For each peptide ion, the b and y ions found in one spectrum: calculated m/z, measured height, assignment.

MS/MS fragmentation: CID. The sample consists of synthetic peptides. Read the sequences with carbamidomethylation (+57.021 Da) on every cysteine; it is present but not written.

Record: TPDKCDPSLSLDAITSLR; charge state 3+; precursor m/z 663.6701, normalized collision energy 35
199.11	1 [b2]
238.65	1 [y4 2+]
288.20	6 [y2]
295.19	1 [y5 2+]
301.63	1 [b5 2+]
314.13	1 [b3]
359.15	1 [b6 2+]
375.24	31 [y3]
388.22	1 [y7 2+]
407.67	2 [b7 2+]
442.23	7 [b4]
444.76	3 [y8 2+]
451.19	5 [b8 2+]
476.28	66 [y4]
488.28	4 [y9 2+]
507.73	28 [b9 2+]
544.82	3 [y10 2+]
551.25	30 [b10 2+]
589.37	61 [y5]
602.26	4 [b5]
607.79	50 [b11 2+]
636.86	17 [y12 2+]
660.40	2 [y6]
694.38	2 [y13 2+]
700.82	57 [b13 2+]
717.29	19 [b6]
757.36	55 [b14 2+]
775.43	100 [y7]
814.34	2 [b7]
851.40	10 [b16 2+]
888.51	26 [y8]
895.95	5 [y16 2+]
901.37	7 [b8]
907.95	6 [b17 2+]
944.48	1 [y17 2+]
975.55	32 [y9]
1014.46	12 [b9]
1088.63	3 [y10]
1101.49	6 [b10]
1175.66	1 [y11]
1214.57	1 [b11]
1272.72	1 [y12]
1329.60	1 [b12]
1400.64	1 [b13]
1675.87	1 [y15]

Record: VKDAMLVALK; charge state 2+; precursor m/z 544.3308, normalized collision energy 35
228.17	11 [b2]
260.20	2 [y2]
272.20	2 [y5 2+]
273.14	1 [b5 2+]
331.23	5 [y3]
343.20	8 [b3]
373.24	1 [y7 2+]
379.22	1 [b7 2+]
414.23	2 [b4]
430.30	4 [y4]
471.28	1 [b9 2+]
494.80	37 [y9 2+]
658.36	3 [b6]
674.43	9 [y6]
745.46	16 [y7]
757.43	5 [b7]
828.46	3 [b8]
860.49	100 [y8]
941.55	6 [b9]
988.59	1 [y9]

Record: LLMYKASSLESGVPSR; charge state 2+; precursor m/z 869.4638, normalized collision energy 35
262.15	1 [y2]
358.22	6 [b3]
359.20	32 [y3]
458.27	4 [y4]
466.25	1 [y9 2+]
504.28	1 [b9 2+]
509.76	1 [y10 2+]
515.29	9 [y5]
521.28	6 [b4]
545.28	1 [y11 2+]
568.80	1 [b10 2+]
602.33	27 [y6]
609.33	13 [y12 2+]
612.32	1 [b11 2+]
649.37	8 [b5]
690.86	19 [y13 2+]
720.41	23 [b6]
731.37	25 [y7]
756.38	36 [y14 2+]
782.41	3 [b15 2+]
807.44	14 [b7]
812.92	8 [y15 2+]
844.45	18 [y8]
894.48	5 [b8]
931.48	24 [y9]
1007.56	9 [b9]
1018.52	60 [y10]
1089.55	100 [y11]
1136.60	10 [b10]
1217.65	30 [y12]
1223.63	5 [b11]
1280.66	4 [b12]
1379.72	44 [b13]
1380.71	25 [y13]
1476.78	1 [b14]
1511.75	4 [y14]
1563.81	2 [b15]
1624.84	1 [y15]

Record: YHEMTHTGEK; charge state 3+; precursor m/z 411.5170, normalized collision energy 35
147.11	2 [y1]
151.07	1 [b2 2+]
167.09	2 [y3 2+]
276.16	3 [y2]
281.11	2 [b4 2+]
301.13	22 [b2]
331.63	16 [b5 2+]
333.18	100 [y3]
336.67	2 [y6 2+]
400.16	37 [b6 2+]
402.19	52 [y7 2+]
434.22	6 [y4]
450.69	2 [b7 2+]
466.71	2 [y8 2+]
543.72	11 [b9 2+]
561.21	5 [b4]
662.26	1 [b5]
672.33	1 [y6]
803.37	2 [y7]

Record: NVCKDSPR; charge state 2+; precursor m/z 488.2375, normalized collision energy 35
175.12	32 [y1]
214.12	11 [b2]
272.17	31 [y2]
309.14	13 [b5 2+]
352.66	21 [b6 2+]
359.20	97 [y3]
374.15	61 [b3]
381.68	77 [y6 2+]
401.18	25 [b7 2+]
431.22	78 [y7 2+]
474.23	100 [y4]
502.24	8 [b4]
602.33	55 [y5]
617.27	66 [b5]
704.30	15 [b6]
762.36	73 [y6]
801.36	19 [b7]
861.42	5 [y7]